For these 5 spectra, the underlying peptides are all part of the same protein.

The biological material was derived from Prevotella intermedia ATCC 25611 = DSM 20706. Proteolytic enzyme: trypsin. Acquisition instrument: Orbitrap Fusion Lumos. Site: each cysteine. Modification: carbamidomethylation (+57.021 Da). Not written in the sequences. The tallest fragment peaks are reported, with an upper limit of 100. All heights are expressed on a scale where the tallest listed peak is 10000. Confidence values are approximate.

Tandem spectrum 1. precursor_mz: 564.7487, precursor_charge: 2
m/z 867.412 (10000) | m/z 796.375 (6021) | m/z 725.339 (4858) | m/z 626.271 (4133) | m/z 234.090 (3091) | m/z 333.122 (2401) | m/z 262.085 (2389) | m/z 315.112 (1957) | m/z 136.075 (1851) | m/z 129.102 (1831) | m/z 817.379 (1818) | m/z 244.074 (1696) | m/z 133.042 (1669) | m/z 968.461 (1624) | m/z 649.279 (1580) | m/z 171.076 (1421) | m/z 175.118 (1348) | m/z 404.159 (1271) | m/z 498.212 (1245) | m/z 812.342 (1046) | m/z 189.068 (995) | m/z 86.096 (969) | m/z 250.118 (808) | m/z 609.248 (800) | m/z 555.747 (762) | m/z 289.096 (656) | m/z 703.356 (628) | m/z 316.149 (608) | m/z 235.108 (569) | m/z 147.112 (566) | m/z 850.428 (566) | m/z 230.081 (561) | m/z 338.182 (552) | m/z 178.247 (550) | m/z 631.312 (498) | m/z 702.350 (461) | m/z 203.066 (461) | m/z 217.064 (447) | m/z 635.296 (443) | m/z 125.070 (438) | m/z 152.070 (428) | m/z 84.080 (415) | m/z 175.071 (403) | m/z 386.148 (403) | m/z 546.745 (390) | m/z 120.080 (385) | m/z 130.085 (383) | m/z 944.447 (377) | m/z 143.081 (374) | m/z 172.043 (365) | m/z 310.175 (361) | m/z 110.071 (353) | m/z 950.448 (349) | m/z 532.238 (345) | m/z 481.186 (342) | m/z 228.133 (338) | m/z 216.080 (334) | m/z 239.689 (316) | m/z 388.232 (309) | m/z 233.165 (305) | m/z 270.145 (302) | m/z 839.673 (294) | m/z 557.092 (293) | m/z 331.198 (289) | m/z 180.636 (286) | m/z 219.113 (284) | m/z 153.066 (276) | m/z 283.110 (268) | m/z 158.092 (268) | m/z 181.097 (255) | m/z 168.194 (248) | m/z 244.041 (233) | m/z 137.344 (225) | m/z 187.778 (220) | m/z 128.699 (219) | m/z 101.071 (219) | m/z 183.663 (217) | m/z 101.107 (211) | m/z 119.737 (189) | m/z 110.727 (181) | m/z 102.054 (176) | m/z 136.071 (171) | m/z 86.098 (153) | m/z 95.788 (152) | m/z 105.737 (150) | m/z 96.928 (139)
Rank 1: CTAAVQCYR (0.99)
Assignments:
- 101.071: Q immonium
- 133.042: a1
- 136.075: Y immonium
- 143.081: internal AA
- 158.092: y1-NH3
- 175.118: y1
- 228.133: internal VQ
- 234.090: a2
- 244.074: b2-H2O
- 262.085: b2
- 289.096: internal QC
- 315.112: b3-H2O
- 333.122: b3
- 338.182: y2
- 386.148: b4-H2O
- 404.159: b4
- 481.186: y3-NH3
- 498.212: y3
- 555.747: precursor-H2O++
- 609.248: y4-NH3
- 626.271: y4
- 725.339: y5
- 796.375: y6
- 867.412: y7
- 950.448: y8-H2O
- 968.461: y8

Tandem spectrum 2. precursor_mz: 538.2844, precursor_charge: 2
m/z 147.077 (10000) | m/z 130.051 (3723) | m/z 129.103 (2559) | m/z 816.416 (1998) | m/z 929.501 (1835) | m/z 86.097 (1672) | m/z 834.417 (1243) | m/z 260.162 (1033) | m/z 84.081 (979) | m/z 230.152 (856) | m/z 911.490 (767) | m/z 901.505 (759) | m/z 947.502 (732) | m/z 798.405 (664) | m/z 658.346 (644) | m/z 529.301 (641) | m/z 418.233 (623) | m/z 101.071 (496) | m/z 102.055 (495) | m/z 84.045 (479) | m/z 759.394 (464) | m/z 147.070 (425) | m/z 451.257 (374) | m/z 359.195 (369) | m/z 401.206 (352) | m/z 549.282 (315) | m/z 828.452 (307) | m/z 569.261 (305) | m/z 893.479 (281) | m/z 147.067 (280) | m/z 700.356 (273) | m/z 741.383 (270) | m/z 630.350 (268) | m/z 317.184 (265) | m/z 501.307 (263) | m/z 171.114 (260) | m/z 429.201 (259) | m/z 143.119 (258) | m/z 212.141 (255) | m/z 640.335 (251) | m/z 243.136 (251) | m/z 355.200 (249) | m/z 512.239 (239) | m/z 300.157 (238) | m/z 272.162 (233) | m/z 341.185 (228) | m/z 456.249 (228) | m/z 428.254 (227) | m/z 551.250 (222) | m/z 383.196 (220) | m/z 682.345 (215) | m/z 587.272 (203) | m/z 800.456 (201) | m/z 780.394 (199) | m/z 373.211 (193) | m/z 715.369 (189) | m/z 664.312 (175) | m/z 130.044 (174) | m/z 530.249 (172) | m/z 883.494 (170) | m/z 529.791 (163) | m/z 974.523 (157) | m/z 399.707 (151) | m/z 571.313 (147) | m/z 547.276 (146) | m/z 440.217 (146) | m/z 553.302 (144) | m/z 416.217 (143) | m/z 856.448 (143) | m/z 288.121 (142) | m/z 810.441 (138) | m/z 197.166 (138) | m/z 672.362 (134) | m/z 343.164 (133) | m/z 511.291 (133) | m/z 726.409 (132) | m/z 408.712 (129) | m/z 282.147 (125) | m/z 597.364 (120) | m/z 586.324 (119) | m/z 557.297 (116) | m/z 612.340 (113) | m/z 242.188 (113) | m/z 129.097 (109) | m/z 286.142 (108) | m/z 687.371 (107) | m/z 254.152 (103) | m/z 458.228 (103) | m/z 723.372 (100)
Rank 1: TKEGLETGLQ (0.99)
Assignments:
- 84.045: E-H2O immonium
- 84.081: K-NH3 immonium
- 86.097: L/I immonium
- 101.071: Q immonium
- 102.055: E immonium
- 130.051: y1-NH3
- 143.119: internal GL-CO
- 147.077: y1
- 171.114: internal GL
- 212.141: b2-H2O
- 230.152: b2
- 243.136: y2-NH3
- 254.152: internal TGL-H2O
- 260.162: y2
- 272.162: internal TGL
- 288.121: internal ETG
- 300.157: y3-NH3
- 317.184: y3
- 341.185: b3-H2O
- 359.195: b3
- 399.707: b8-H2O++
- 401.206: y4-NH3
- 408.712: b8++
- 416.217: b4
- 418.233: y4
- 428.254: internal KEGL
- 429.201: internal EGLE
- 456.249: b9-H2O++
- 501.307: a5
- 511.291: b5-H2O
- 529.301: b5
- 530.249: y5-NH3
- 547.276: y5
- 630.350: a6
- 640.335: b6-H2O
- 658.346: b6
- 700.356: y7-NH3
- 741.383: b7-H2O
- 759.394: b7
- 798.405: b8-H2O
- 816.416: b8
- 901.505: a9
- 911.490: b9-H2O
- 929.501: b9
- 974.523: y9

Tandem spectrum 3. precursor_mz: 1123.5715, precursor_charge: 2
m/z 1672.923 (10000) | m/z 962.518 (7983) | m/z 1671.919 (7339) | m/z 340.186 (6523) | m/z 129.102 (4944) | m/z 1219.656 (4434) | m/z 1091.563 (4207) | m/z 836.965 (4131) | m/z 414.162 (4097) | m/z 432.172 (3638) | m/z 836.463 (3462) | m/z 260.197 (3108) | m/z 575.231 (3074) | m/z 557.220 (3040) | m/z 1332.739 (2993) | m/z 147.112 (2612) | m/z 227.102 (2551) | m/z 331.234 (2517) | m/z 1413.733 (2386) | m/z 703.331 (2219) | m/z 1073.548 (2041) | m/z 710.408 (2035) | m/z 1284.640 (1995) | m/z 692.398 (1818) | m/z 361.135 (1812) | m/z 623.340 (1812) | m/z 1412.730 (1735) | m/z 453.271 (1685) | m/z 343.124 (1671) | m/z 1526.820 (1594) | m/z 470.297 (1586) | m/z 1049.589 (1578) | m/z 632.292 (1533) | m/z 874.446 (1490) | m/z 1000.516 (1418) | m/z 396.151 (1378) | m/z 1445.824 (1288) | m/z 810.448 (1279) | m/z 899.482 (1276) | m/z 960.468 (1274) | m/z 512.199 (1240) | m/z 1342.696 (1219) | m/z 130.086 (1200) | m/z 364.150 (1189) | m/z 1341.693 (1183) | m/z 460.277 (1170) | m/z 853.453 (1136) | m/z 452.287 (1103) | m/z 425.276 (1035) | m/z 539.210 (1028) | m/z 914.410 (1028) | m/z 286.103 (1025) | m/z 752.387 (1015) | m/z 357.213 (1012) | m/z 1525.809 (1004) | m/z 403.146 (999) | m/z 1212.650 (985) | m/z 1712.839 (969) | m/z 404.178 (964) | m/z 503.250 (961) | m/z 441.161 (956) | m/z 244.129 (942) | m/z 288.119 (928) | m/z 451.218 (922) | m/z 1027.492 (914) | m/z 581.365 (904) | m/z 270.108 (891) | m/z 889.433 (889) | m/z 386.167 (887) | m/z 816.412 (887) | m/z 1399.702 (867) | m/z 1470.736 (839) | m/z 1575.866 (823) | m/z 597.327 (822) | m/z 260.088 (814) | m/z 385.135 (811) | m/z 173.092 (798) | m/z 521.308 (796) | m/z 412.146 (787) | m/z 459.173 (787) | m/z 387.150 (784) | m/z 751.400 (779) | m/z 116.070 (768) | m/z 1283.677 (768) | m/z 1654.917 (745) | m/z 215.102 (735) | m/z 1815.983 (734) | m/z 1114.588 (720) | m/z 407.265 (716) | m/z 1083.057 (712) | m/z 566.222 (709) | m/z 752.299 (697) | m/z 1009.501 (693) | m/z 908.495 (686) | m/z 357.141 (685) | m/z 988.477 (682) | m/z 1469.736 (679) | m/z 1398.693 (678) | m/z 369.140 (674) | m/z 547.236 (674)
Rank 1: GSDTAE(me)PELIKEPLEYEAIK (0.90)
Assignments:
- 129.102: y1-H2O
- 130.086: y1-NH3
- 147.112: y1
- 173.092: internal TA
- 215.102: internal AE(me)
- 227.102: internal PE
- 260.088: b3
- 260.197: y2
- 270.108: internal DTA-H2O
- 288.119: internal DTA
- 331.234: y3
- 340.186: internal PEL
- 343.124: b4-H2O
- 361.135: b4
- 364.150: internal YEA
- 404.178: a5
- 414.162: b5-H2O
- 432.172: b5
- 453.271: internal PELI
- 460.277: y4
- 503.250: internal PLEY
- 547.236: a6
- 557.220: b6-H2O
- 575.231: b6
- 581.365: internal PELIK
- 623.340: y5
- 632.292: internal PLEYE
- 703.331: internal PLEYEA
- 710.408: internal PELIKE
- 752.387: y6
- 836.463: y14++
- 836.965: y14++ 13C
- 899.482: y15-NH3++
- 914.410: b9
- 962.518: y8
- 1027.492: b10
- 1073.548: y9-H2O
- 1091.563: y9
- 1219.656: y10
- 1284.640: b12
- 1332.739: y11
- 1445.824: y12
- 1671.919: y14
- 1672.923: y14 13C

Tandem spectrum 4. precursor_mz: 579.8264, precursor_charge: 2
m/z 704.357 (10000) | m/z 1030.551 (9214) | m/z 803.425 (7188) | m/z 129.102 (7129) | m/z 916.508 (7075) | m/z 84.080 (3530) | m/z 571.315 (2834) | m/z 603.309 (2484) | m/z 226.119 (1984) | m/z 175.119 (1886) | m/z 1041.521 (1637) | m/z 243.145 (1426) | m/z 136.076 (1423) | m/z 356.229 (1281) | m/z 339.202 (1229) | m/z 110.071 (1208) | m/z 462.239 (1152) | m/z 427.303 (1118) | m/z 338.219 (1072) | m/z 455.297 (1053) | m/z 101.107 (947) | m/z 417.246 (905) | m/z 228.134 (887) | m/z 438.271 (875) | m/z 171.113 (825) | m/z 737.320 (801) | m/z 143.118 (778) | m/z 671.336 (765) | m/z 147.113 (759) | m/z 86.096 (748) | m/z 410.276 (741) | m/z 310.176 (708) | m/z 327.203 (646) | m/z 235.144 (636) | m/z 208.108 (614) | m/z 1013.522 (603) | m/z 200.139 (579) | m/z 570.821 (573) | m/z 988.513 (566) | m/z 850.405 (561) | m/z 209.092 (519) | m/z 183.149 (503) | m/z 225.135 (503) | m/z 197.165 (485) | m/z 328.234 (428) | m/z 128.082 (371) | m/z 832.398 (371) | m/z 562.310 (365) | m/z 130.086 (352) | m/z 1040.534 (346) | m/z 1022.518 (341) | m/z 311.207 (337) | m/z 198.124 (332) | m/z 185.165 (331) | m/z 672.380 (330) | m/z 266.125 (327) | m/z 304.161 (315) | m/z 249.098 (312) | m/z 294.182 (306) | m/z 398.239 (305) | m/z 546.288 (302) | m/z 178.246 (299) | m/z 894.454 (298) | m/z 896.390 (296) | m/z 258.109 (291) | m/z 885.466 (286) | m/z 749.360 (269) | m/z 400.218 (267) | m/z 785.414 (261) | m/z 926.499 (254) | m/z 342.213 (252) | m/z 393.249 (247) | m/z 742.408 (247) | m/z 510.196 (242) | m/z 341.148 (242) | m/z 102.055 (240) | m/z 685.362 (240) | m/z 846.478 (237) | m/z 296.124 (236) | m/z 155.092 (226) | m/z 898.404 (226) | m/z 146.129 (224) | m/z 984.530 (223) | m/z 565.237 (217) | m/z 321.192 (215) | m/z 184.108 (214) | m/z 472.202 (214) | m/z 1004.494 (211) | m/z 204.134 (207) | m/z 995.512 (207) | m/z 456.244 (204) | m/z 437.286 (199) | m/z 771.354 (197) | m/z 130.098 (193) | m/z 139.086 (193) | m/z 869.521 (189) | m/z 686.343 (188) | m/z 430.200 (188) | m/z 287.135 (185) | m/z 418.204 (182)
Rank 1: KNLVTGELER (0.99)
Assignments:
- 84.080: K-NH3 immonium
- 86.096: L/I immonium
- 101.107: a1
- 102.055: E immonium
- 175.119: y1
- 200.139: internal NL-CO
- 225.135: b2-H2O
- 226.119: b2-NH3
- 228.134: internal NL
- 243.145: b2
- 287.135: y2-NH3
- 304.161: y2
- 327.203: internal NLV
- 328.234: a3
- 338.219: b3-H2O
- 339.202: b3-NH3
- 356.229: b3
- 400.218: y3-NH3
- 417.246: y3
- 427.303: a4
- 437.286: b4-H2O
- 438.271: b4-NH3
- 455.297: b4
- 546.288: y4
- 570.821: precursor-H2O++
- 571.315: precursor-NH3++
- 603.309: y5
- 686.343: y6-H2O
- 704.357: y6
- 742.408: b7
- 785.414: y7-H2O
- 803.425: y7
- 916.508: y8
- 984.530: b9
- 1013.522: y9-NH3
- 1030.551: y9

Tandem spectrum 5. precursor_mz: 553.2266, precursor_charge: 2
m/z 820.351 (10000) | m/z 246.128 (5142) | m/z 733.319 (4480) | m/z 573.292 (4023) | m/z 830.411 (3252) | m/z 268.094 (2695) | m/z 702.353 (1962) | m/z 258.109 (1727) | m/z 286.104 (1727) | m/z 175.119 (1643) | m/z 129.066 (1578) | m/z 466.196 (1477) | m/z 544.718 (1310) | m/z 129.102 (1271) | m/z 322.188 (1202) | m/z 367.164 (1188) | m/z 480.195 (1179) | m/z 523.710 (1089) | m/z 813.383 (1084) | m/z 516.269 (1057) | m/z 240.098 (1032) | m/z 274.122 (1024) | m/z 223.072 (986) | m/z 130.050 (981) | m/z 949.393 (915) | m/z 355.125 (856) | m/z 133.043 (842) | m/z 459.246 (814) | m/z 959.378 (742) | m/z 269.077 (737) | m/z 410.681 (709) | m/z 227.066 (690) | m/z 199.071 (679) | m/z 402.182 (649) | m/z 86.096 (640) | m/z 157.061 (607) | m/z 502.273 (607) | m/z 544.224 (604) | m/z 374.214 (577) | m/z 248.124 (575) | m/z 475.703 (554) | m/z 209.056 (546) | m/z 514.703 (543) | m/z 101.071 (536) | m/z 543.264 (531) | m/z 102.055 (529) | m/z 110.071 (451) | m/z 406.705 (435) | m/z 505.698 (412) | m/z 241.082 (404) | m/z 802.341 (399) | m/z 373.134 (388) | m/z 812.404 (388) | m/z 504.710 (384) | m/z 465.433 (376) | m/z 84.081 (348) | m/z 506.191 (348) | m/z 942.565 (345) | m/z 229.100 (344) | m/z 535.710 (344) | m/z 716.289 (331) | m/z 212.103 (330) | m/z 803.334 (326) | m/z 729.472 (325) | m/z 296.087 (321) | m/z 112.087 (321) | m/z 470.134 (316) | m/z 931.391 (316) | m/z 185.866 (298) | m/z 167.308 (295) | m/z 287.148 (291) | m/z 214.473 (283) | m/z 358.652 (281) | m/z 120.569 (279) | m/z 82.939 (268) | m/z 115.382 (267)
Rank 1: (ac)-NESCGGHFR (0.85)
Assignments:
- 102.055: E immonium
- 110.071: H immonium
- 112.087: R-NH3 immonium
- 129.066: a1
- 133.043: C(cam) immonium
- 157.061: b1
- 175.119: y1
- 258.109: a2
- 268.094: b2-H2O
- 269.077: b2-NH3
- 286.104: b2
- 287.148: y5++
- 322.188: y2
- 355.125: b3-H2O
- 358.652: y6-NH3++
- 367.164: y6++
- 373.134: b3
- 410.681: y7++
- 459.246: y3
- 466.196: y8-H2O++
- 516.269: y4
- 544.224: precursor-H2O++
- 544.718: precursor-NH3++
- 573.292: y5
- 716.289: y6-NH3
- 733.319: y6
- 802.341: y7-H2O
- 803.334: y7-NH3
- 820.351: y7
- 931.391: y8-H2O
- 949.393: y8

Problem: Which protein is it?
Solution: succinate dehydrogenase (sdhA, A0A0S3UKA6).

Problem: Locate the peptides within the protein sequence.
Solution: KNLVTGELER (209-218), CTAAVQCYR (246-254), TKEGLETGLQ (539-548), NESCGGHFR (598-606), GSDTAEPELIKEPLEYEAIK (633-652).

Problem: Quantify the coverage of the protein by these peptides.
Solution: Sequence coverage is 9% (58 of 660 residues).